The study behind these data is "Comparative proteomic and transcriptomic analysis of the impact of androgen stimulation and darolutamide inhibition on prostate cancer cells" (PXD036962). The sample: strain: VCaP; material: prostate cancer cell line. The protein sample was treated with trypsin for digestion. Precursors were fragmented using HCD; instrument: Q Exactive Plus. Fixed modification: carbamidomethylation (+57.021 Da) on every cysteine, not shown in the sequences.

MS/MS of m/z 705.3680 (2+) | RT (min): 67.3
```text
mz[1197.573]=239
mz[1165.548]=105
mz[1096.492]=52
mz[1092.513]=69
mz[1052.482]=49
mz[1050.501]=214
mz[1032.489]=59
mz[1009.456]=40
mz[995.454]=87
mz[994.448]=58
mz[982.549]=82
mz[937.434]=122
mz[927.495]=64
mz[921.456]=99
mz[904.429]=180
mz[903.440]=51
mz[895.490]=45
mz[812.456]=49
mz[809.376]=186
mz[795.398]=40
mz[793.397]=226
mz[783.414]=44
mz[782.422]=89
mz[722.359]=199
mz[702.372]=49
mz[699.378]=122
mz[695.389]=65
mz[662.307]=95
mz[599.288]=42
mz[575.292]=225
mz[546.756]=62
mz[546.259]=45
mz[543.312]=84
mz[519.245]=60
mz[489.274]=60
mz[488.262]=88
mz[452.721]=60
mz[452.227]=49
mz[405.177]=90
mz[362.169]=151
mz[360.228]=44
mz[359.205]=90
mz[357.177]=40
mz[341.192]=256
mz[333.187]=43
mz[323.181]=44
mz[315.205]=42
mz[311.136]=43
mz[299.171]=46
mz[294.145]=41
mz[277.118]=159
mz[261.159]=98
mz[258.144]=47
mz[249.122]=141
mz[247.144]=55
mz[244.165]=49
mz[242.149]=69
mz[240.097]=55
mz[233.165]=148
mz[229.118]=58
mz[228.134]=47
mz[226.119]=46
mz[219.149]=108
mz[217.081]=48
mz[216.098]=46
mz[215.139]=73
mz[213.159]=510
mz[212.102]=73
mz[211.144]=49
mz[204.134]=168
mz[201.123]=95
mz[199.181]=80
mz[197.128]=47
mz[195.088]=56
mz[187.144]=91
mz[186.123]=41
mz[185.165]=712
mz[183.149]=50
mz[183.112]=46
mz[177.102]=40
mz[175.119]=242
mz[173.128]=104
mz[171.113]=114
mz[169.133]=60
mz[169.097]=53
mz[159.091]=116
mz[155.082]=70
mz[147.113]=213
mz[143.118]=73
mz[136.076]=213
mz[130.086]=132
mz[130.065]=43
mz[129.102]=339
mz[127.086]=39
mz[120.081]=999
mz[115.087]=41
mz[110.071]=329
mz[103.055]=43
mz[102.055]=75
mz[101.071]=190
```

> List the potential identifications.
* VLFEQAFSFHGK | 99%

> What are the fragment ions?
Imm-Q (101.07), Imm-E (102.06), Imm-H (110.07), Imm-F (120.08), y1-H2O (129.10), y1-NH3 (130.09), y1 (147.11), a2 (185.17), y2-H2O (186.12), int. HG (195.09), y2 (204.13), b2 (213.16), int. LF-CO (233.17), int. FE-CO (249.12), int. LF (261.16), int. FE (277.12), y3-H2O (323.18), y3 (341.19), b3 (360.23), int. FEQ (405.18), y8-H2O^2+ (452.23), y8-NH3^2+ (452.72), y4 (488.26), b4 (489.27), y5 (575.29), y10^2+ (599.29), y6 (722.36), y7 (793.40), y8-H2O (903.44), y8-NH3 (904.43), y8 (921.46), y9-H2O (1032.49), y9 (1050.50), y10 (1197.57)

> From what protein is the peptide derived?
REST corepressor 1 (RCOR1, Q9UKL0), residues 201 to 212; it is shared, with other genes numbering 1.

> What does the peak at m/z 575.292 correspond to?
The identity of the m/z 575.292 peak is y5: the last 5 residues (SFHGK), charge 1+.